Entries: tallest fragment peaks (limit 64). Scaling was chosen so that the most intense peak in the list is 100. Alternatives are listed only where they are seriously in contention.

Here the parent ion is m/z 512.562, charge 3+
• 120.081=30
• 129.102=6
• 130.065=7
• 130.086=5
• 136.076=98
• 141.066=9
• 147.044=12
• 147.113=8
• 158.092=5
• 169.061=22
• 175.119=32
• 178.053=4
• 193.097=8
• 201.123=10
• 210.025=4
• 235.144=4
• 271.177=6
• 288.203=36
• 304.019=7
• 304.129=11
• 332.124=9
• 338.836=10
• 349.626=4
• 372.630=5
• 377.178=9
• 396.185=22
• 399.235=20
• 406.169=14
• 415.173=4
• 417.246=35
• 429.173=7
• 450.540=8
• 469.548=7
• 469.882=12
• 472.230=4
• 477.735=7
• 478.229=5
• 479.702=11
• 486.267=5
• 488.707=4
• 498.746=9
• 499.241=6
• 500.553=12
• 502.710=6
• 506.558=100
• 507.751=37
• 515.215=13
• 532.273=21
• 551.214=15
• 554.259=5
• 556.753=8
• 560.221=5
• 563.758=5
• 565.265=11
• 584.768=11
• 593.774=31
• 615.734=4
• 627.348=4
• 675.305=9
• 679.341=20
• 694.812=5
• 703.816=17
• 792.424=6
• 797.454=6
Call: unidentified
Observed mass: 1534.664 Da

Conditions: Organism(s): Homo sapiens. Conditions of this sample: material: oocyte (single cell); time: germinal vesicle stage; treatment: none (immature). Proteins were subjected to digestion with trypsin. The fragmentation method was HCD, and the measurements were made on Q Exactive HF.